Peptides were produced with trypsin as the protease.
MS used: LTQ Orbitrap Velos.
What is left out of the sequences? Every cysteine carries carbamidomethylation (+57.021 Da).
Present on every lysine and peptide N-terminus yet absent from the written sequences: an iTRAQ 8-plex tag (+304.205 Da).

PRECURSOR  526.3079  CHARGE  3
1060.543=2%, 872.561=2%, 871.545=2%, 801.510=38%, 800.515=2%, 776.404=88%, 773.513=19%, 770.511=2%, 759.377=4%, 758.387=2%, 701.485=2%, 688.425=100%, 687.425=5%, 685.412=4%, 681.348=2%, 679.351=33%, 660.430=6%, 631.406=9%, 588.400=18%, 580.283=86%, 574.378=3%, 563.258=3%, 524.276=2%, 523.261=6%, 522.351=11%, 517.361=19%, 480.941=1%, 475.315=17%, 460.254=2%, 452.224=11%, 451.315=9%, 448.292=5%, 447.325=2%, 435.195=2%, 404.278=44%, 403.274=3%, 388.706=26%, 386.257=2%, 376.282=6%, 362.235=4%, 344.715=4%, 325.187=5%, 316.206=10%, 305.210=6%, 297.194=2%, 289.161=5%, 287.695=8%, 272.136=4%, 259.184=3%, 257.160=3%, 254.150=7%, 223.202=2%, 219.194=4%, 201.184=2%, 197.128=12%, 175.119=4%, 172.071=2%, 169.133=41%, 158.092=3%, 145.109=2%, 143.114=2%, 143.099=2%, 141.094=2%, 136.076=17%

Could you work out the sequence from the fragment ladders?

Precursor (3+) at m/z 526.3079: neutral mass 1575.902 Da.

y ladder as read from the C-terminus, with water plus a proton (19.018) as the base:
y1 175.119: +156.101 = R
y? 289.161: +114.042 = perhaps N, or G + G
y? 452.224: +163.063 = Y
y? 523.261: +71.037 = A
y? 580.283: +57.022 = G
y? 679.351: +99.068 = V
y? 776.404: +97.053 = P
y? 1060.543: +284.139 = a gap, perhaps F + H
The gap from the last y ion to the whole peptide (MH+) is 516.37, which corresponds to a gap, perhaps L/I + V, after taking off the terminal +304.21

b fragments, read from the N-terminus, starting with one proton (1.007):
b1 404.278: +403.271 = V with the terminal +304.21
b2 517.361: +113.083 = L/I
b3 574.378: +57.017 = G
b4 631.406: +57.028 = G
b5 688.425: +57.019 = G
b6 801.510: +113.085 = L/I

Together the steps give VLGGGLPVGAY[114.042]R, with each open stretch written as its mass. Leu and Ile weigh the same, so both are written L.

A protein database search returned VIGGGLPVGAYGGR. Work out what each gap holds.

114.042 Da is GG, whose residues add up to 114.043.
The peptide's calculated mass is 1575.904 Da.

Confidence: very high, 99%
Fragment annotation:
m/z 175.119: y(1) +R
m/z 289.161: y(3) +GG
m/z 452.224: y(4) +Y
m/z 523.261: y(5) +A
m/z 580.283: y(6) +G
m/z 679.351: y(7) +V
m/z 776.404: y(8) +P
m/z 388.706: y(8)^2
m/z 1060.543: y(12)
m/z 404.278: b(1) +V
m/z 517.361: b(2) +I
m/z 574.378: b(3) +G
m/z 631.406: b(4) +G
m/z 688.425: b(5) +G
m/z 801.510: b(6) +L
m/z 158.092: y(1)-17
m/z 272.136: y(3)-17
m/z 435.195: y(4)-17
m/z 563.258: y(6)-17
m/z 759.377: y(8)-17
m/z 376.282: a(1)
m/z 660.430: a(5)
m/z 773.513: a(6)
m/z 169.133: int PV-28
m/z 172.071: int GGG
m/z 197.128: int PV
m/z 254.150: int PVG
m/z 325.187: int GGLP
m/z 136.076: imm Y
m/z 305.210: intact tag